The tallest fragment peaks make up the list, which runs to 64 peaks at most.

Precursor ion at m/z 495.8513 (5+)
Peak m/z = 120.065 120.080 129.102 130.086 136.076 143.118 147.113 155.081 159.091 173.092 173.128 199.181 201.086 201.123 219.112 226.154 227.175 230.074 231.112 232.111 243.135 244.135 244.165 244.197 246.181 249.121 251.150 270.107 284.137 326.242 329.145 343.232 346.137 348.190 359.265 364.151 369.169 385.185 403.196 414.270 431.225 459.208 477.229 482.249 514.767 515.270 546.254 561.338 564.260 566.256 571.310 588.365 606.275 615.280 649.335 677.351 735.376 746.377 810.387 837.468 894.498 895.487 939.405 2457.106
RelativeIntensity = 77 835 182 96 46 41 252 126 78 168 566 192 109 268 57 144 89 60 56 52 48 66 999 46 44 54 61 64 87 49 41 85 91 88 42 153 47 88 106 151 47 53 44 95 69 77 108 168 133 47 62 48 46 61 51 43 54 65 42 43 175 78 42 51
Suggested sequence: SLFTDLEAENDVLHC[Carbamidomethyl]VAFAVPK (99%)
Modifications: carbamidomethylation on C15; Backbone bonds with an ion: 12 of 21; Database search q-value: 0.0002; Organism: Homo sapiens; Order taken from the database: S1-L2, T4-D5, E7-E9, N10-V12, H14-A17
Assignments: 120.080 [immonium F], 129.102 [y1-18], 130.086 [y1-17], 147.113 [y1], 173.092 [internal EA-28], 173.128 [a2], 201.086 [internal EA], 201.123 [b2], 219.112 [internal AF], 226.154 [y2-18], 230.074 [internal ND], 231.112 [internal FT-18], 243.135 [internal LE], 244.165 [y2], 249.121 [internal FT], 251.150 [internal LH], 329.145 [internal NDV], 343.232 [y3], 346.137 [internal FTD-18], 348.190 [b3], 364.151 [internal FTD], 414.270 [y4], 431.225 [b4-18], 459.208 [internal TDLE], 477.229 [internal LFTD], 514.767 [y9^2], 515.270 [y9^2 13C], 546.254 [b5-18], 561.338 [y5], 564.260 [b5], 571.310 [y10^2], 677.351 [b6], 735.376 [y13^2]

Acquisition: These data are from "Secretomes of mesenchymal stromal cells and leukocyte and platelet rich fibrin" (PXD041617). Sample source (organism): Homo sapiens. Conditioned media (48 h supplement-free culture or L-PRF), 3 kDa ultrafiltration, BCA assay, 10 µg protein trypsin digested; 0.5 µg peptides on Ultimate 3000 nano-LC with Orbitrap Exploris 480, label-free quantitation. The digestion used trypsin. MS2 fragmentation method: HCD.